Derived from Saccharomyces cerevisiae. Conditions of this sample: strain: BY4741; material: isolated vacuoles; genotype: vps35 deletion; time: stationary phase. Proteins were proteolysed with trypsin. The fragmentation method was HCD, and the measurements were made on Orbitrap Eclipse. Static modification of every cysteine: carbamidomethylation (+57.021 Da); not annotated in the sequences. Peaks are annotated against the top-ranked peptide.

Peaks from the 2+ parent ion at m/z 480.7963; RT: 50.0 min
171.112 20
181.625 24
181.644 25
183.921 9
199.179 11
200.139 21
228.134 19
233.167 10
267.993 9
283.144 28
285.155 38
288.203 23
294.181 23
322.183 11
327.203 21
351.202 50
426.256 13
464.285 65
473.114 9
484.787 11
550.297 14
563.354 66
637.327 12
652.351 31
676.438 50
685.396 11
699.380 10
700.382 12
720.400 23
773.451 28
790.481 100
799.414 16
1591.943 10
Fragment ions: 171.112 [b2] | 200.139 [internal LN-CO] | 228.134 [internal LN] | 285.155 [b3] | 294.181 [y2] | 327.203 [internal NLV] | 351.202 [y3] | 464.285 [y4] | 563.354 [y5] | 676.438 [y6] | 773.451 [y7-NH3] | 790.481 [y7]
Rank 1: GLNLVIGFK, 0.99
Calculated mass: 959.5804 Da
Backbone bonds with an ion: 6 of 8
Protein: Protein LST7 (LST7, P53237)
Residues: 111-119
Protein's organism: Saccharomyces cerevisiae
Stretches of unproven order: G1-L2, F8-K9